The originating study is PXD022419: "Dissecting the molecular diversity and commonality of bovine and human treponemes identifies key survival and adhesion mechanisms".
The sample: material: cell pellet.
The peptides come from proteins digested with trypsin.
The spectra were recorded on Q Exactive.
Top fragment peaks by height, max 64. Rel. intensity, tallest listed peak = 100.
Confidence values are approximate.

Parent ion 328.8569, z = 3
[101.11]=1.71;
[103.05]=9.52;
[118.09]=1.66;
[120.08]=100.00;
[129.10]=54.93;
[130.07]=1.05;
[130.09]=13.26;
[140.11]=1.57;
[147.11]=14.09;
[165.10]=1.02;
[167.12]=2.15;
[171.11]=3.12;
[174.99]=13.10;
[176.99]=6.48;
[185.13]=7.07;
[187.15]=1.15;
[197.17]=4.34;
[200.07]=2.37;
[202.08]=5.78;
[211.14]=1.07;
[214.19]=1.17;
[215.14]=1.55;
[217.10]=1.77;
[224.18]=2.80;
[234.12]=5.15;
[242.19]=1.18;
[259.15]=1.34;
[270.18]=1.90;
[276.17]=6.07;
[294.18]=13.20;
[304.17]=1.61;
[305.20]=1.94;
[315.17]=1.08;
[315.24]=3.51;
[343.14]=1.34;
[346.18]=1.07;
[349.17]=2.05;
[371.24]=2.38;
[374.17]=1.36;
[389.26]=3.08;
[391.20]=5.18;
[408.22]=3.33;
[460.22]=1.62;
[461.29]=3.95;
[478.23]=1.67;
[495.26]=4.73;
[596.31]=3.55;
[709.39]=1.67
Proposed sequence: FKITSNFK, probability 0.99
Mods: none
Formula: C47H73N11O12
Calculated mass: 983.5440 Da
Precursor error: +4.9 ppm
Bonds covered: 6 of 7
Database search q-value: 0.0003
Precursor neutral mass: 983.549 Da
Peak assignments:
* 101.11 = imm(K)
* 120.08 = imm(F)
* 129.10 = y_1-H2O+
* 130.09 = y_1-NH3+
* 147.11 = y_1+
* 187.15 = int IT-CO
* 202.08 = int SN
* 214.19 = int KI-CO
* 215.14 = int IT
* 242.19 = int KI
* 259.15 = b_2-NH3+
* 276.17 = b_2+
* 294.18 = y_2+
* 371.24 = b_3-H2O+
* 389.26 = b_3+
* 391.20 = y_3-NH3+
* 408.22 = y_3+
* 478.23 = y_4-NH3+
* 495.26 = y_4+
* 596.31 = y_5+
* 709.39 = y_6+